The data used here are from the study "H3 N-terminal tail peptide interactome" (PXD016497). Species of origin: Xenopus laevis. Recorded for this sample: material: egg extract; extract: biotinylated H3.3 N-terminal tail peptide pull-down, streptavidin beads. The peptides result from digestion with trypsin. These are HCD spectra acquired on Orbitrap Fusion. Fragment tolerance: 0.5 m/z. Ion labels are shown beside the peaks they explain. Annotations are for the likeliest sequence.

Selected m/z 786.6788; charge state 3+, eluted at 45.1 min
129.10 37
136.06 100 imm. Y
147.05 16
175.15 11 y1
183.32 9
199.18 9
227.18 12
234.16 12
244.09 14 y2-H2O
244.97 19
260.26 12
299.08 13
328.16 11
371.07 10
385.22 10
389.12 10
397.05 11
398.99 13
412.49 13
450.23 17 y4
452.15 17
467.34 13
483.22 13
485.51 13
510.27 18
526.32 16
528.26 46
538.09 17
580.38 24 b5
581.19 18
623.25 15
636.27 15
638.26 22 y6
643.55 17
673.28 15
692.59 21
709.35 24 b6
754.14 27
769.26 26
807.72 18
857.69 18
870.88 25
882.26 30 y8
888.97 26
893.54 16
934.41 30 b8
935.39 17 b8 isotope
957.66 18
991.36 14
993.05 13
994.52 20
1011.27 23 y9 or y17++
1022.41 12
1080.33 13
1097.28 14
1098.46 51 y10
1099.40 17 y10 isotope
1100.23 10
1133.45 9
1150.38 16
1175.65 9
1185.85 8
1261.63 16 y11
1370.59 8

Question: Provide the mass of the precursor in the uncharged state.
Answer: Result 2357.015 Da; calc: (m/z − 1.00728) × 3.

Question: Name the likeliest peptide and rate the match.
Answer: TVHLEEPQYYSEEDTSGMSR
Estimated confidence: confident
Runners-up: nothing close

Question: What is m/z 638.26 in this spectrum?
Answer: For m/z 638.26, the assignment is y6: the last 6 residues (TSGMSR), charge 1+.

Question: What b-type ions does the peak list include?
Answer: b5, b6 and b8.